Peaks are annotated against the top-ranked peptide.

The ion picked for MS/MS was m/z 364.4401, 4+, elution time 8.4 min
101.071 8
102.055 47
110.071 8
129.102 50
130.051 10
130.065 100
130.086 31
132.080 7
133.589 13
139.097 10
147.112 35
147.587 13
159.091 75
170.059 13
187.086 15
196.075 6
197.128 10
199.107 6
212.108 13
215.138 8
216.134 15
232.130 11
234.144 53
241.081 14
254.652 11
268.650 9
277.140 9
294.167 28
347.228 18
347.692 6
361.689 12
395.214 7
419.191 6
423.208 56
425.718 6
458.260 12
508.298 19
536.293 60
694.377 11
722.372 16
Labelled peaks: Q immonium 101.071, E immonium 102.055, H immonium 110.071, y1-H2O+ 129.102, y1-NH3+ 130.086, y1+ 147.112, b2++ 147.587, W immonium 159.091, b3++ 212.108, y2-H2O+ 216.134, y2+ 234.144, b4++ 268.650, b2-NH3+ 277.140, b2+ 294.167, y3+ 347.228, b5++ 361.689, a3+ 395.214, b3+ 423.208, b6++ 425.718, y4-H2O+ 458.260, a4+ 508.298, b4+ 536.293, a5+ 694.377, b5+ 722.372
Candidate: RHELWQEELSK (confident)
Modifications: none | Elemental formula: C64H99N19O20 | Explained intensity: 71% | Bonds covered: 8 of 10 | Protein match: Kinesin-associated protein 3 (Kifap3, P70188) | Location: 233-243 | Taxon: Mus musculus | Measured neutral mass: 1453.731 Da

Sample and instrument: The origin of the sample is Mus musculus. Cross-linking mass spectrometry of the mouse kinesin-2 complex KIF3A/KIF3B/KAP3 using the cleavable cross-linker DSSO to map cross-link sites and inform the complex architecture. A single run is available. The sample: material: purified KIF3A/KIF3B/KAP3 protein complex; treatment: cross-linked with DSSO. Proteins were digested with trypsin. Fragmentation: HCD; instrument: Q Exactive.